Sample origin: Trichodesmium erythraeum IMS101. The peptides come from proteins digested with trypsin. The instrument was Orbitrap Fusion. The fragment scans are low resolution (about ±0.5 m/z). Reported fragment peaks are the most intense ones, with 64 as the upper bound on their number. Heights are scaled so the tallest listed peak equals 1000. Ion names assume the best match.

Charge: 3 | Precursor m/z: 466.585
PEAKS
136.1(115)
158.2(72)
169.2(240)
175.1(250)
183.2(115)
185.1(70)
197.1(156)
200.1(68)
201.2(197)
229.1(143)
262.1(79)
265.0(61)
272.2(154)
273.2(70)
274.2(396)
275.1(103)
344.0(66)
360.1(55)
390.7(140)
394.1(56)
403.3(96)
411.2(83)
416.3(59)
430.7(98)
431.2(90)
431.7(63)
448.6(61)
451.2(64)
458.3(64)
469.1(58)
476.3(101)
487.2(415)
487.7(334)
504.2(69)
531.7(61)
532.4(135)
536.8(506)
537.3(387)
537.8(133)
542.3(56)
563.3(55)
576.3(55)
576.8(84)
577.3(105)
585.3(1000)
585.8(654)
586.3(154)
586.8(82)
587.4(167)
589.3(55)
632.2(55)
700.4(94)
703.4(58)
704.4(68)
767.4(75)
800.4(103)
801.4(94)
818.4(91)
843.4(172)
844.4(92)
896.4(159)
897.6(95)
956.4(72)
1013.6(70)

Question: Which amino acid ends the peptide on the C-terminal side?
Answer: The residue is arginine (R).

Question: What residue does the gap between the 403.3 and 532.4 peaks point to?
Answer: They sit 129.1 apart, and that matches glutamate (E) (residue mass 129.0).

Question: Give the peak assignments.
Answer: y1 +R (175.1); y2 +V (274.2); y3 +E (403.3); y4 +E (532.4); y7^2+ +GRD (430.7); y8^2+ +I (487.2); y9^2+ +V (536.8); y10^2+ +P (585.3); y10^3+ (390.7); b2 +LD (229.1); y1-17 (158.2); y7-17 (843.4); y10-18^2+ (576.3); a2 (201.2); y7-17 M+1 (844.4)

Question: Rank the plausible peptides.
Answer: LDPVIGRDEEVR (secure)

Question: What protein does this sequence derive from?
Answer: Chaperone protein ClpB (clpB, Q10YU4), residues 195 to 206.

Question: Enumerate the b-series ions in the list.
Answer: b2.

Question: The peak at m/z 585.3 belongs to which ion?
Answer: m/z 585.3 = y10^2+; the last 10 residues (PVIGRDEEVR), charge 2+.

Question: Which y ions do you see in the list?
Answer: y1, y2, y3, y4, y7, y8, y9 and y10.